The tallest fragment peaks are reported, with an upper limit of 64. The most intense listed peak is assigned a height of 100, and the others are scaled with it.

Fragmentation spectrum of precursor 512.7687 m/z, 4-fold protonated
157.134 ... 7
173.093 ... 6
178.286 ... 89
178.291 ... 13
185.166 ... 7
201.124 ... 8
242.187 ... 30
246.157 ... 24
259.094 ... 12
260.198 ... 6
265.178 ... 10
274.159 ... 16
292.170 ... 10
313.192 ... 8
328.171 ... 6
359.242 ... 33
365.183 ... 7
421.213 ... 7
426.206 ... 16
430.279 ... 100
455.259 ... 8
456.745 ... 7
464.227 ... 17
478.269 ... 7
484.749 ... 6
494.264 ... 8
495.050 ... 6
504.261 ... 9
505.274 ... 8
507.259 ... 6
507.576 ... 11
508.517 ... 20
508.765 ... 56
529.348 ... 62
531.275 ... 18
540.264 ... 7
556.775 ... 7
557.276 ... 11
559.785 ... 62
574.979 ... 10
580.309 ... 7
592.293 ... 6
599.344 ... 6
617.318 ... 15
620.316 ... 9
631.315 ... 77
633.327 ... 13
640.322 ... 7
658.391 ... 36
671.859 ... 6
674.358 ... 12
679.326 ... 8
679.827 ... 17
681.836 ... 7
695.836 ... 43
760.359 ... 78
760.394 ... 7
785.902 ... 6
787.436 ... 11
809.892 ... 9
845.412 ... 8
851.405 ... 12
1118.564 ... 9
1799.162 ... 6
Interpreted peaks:
246.157,y2 +AR
359.242,y3 +L
430.279,y4 +A
529.348,y5 +V
265.178,y5^2
658.391,y6 +E
787.436,y7 +E
494.264,y9^2 +GE(me)
851.405,b9
426.206,b9^2
531.275,b11^2 +PL
1118.564,b12 +G
559.785,b12^2
631.315,b13^2 +E(me)
421.213,b13^3
695.836,b14^2 +E
464.227,b14^3
760.359,b15^2 +E
809.892,b16^2 +V
540.264,b16^3
845.412,b17^2 +A
456.745,y8-H2O^2
259.094,internal-EE
Sequence: AGKEEAHGAPLGE(me)EEVALAR
Chance of being right: 40%
Precursor neutral mass: 2047.046 Da

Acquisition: Sample organism: Escherichia coli. Sample details: fraction: peptide SEC fraction 8. Digested with trypsin. Instrument and fragmentation method: Orbitrap Fusion Lumos, HCD.